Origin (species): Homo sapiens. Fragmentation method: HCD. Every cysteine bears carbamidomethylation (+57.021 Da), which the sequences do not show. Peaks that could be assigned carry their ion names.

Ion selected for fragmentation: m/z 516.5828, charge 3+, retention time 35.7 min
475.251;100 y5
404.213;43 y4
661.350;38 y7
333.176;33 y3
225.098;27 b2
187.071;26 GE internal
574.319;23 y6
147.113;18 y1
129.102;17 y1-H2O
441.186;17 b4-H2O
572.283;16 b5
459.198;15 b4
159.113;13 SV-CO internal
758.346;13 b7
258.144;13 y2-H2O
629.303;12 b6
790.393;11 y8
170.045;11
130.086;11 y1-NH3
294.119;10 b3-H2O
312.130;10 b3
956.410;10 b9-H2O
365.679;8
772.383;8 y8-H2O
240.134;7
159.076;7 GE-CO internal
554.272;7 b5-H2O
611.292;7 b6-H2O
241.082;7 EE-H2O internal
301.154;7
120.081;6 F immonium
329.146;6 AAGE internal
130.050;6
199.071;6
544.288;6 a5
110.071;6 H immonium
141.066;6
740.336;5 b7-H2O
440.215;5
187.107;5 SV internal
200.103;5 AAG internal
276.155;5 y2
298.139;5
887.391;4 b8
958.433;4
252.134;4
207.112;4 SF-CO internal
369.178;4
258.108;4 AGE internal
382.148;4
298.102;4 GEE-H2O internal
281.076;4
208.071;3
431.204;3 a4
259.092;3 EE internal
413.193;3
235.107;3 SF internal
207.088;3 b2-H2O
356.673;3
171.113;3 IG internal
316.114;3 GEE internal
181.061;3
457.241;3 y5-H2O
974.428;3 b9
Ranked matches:
- SHSFIGEESVAAGEK: 99%
PTMs: none | Theoretical neutral mass: 1546.7264 Da | Precursor mass error: +0.1 ppm | Matched intensity: 87% | Bond coverage: 13 of 14 | Protein: Inositol monophosphatase 1 (IMPA1, P29218) | Position in protein: 64-78 | Neutral mass: 1546.727 Da